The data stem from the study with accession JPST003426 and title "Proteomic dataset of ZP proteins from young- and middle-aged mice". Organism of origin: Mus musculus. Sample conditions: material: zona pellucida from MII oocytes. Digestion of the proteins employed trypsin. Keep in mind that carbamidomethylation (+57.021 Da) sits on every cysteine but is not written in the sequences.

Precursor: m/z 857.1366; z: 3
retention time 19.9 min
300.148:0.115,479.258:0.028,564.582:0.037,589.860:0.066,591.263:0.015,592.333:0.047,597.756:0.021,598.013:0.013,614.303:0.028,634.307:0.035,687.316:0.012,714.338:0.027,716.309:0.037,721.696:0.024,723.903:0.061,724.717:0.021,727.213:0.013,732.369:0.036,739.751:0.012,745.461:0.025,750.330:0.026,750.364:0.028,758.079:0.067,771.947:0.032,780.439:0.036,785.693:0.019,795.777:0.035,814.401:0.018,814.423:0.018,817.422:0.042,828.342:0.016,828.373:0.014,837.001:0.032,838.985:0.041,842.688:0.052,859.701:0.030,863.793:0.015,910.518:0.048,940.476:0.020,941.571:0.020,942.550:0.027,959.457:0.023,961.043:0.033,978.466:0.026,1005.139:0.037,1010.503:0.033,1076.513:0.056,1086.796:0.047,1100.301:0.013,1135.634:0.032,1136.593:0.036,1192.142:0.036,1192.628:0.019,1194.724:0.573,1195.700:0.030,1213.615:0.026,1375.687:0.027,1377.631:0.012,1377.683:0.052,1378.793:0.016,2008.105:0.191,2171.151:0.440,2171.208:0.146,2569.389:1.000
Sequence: DALVYSTFLLHDPRPVSGLSILR
Reliability: 99%
Modified residues: none
Chemical formula: C118H189N31O33
Precursor error: -7.2 ppm
Explained intensity: 59%
Bonds covered: 11 of 22
Protein match: Zona pellucida sperm-binding protein 3 (Zp3, P10761)
Location: 107-129
Precursor neutral mass: 2568.388 Da
Residues whose order the peaks leave open: D1-L3, H11-D12, P13-R14, P15-V16, S17-R23
Peak annotations:
mz,ion
2569.389,precursor
1194.724,y11
2008.105,y18
2171.208,y19
300.148,b3
723.903,y13^2
910.518,y16^2
732.369,b7-H2O
780.439,y14^2
961.043,y17^2
1010.503,b9
771.947,y14-NH3^2
837.001,y15^2
1135.634,y20^2
479.258,internal-LLHD
750.364,b7
1375.687,b12
745.461,y7
941.571,y9